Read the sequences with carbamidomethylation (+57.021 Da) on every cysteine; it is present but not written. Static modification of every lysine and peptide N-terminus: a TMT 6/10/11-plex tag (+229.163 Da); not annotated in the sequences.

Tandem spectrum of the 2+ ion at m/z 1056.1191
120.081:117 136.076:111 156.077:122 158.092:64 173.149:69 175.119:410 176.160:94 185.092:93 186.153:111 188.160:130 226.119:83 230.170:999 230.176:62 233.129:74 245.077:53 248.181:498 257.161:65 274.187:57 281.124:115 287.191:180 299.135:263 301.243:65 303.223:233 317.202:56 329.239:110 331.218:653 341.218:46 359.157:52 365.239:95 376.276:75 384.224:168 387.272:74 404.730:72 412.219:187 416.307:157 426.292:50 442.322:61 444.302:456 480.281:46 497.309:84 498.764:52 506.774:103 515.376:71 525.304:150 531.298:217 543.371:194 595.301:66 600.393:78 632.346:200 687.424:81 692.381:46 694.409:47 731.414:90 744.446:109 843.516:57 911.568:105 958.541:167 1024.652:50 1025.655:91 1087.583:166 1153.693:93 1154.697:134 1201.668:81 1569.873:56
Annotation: [(175.119, "y1"), (274.187, "y2"), (387.272, "y3"), (911.568, "y8"), (1024.652, "y9"), (1153.693, "y10"), (331.218, "b1"), (444.302, "b2"), (543.371, "b3"), (600.393, "b4"), (687.424, "b5"), (744.446, "b6"), (843.516, "b7"), (958.541, "b8"), (1087.583, "b9"), (158.092, "y1-17"), (257.161, "y2-17"), (426.292, "b2-18"), (303.223, "a1"), (416.307, "a2"), (515.376, "a3"), (281.124, "PSN-18 internal"), (299.135, "PSN internal"), (341.218, "NIL internal"), (359.157, "SGVD internal"), (412.219, "LPSN internal"), (525.304, "PSNIL internal"), (230.170, "tag ion"), (1154.697, "y10 isotope")]
Putative IDs: {"TLVGSGVDELPSNILLVR": 0.99}
Calculated monoisotopic mass: 2110.2201 Da | Explained intensity: 59% | Bond coverage: 13 of 17 | Protein: E3 ubiquitin-protein ligase SH3RF1 (Sh3rf1, Q71F54) | Location: 54-71 | Protein's organism: Rattus norvegicus

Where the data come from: Sample organism: Rattus norvegicus. Conditions of this sample: material: whole brain. The proteins had been digested by trypsin. Fragmentation by HCD; spectra measured on Orbitrap Fusion.